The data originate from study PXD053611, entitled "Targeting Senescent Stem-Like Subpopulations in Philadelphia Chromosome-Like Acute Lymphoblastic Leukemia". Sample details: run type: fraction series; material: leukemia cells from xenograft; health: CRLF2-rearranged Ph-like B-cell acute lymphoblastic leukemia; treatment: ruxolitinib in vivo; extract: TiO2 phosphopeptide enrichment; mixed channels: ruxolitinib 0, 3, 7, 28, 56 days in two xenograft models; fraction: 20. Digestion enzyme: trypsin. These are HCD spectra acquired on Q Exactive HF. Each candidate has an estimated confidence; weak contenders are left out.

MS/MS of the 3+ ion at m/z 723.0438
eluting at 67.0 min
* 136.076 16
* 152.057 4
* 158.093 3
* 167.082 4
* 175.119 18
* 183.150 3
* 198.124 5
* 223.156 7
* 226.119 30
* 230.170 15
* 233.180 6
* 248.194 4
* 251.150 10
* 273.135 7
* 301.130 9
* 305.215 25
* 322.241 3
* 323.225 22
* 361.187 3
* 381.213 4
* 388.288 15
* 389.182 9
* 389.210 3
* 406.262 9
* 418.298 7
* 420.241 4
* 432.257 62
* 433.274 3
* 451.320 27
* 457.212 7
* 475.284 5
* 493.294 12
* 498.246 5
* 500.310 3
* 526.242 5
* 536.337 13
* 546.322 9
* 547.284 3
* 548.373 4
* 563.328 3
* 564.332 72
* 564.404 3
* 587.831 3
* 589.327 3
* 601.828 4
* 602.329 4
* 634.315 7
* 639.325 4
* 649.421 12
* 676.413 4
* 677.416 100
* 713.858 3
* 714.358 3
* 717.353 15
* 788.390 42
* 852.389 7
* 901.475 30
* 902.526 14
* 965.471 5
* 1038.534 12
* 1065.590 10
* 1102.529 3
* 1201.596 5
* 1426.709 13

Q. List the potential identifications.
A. {"(tmtpro)-TSAIPQYHLAM(ox)SDGSIR": "almost certain, 99%"}

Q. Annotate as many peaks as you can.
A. 677.42 -> b4+, 564.33 -> b3+, 432.26 -> y4+, 788.39 -> y8-CH4SO+, 901.48 -> y9-CH4SO+, 226.12 -> PQ internal, 305.22 -> tag ion, 175.12 -> y1+, 136.08 -> immonium Y, 717.35 -> y7-CH4SO+, 902.53 -> b6+, 536.34 -> a3+, 1426.71 -> y13-CH4SO+, 493.29 -> b2+, 1038.53 -> y10-CH4SO+, 649.42 -> a4+, 251.15 -> HL internal, 1065.59 -> b7+, 546.32 -> b3-H2O+, 389.18 -> PQY internal, 406.26 -> b1+, 301.13 -> YH internal, 634.32 -> y6+, 273.14 -> YH-CO internal, 852.39 -> y8+, 223.16 -> HL-CO internal, 475.28 -> b2-H2O+, 965.47 -> y9+, 198.12 -> PQ-CO internal, 1201.60 -> y11-CH4SO+, 526.24 -> PQYH internal, 602.33 -> b8++ iso1, 601.83 -> b8++, 639.33 -> PQYHL internal, 547.28 -> y5+, 158.09 -> y1-NH3+, 1102.53 -> y10+

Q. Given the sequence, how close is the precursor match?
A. Compared with the calculated m/z (723.0427), the error amounts to +1.5 ppm.

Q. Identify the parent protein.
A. Zinc finger MYM-type protein 4 (Zmym4, A2A791), residues 584 to 600.

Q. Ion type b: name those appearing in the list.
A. b1, b2, b3, b4, b6, b7 and b8.

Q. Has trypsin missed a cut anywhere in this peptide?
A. Zero.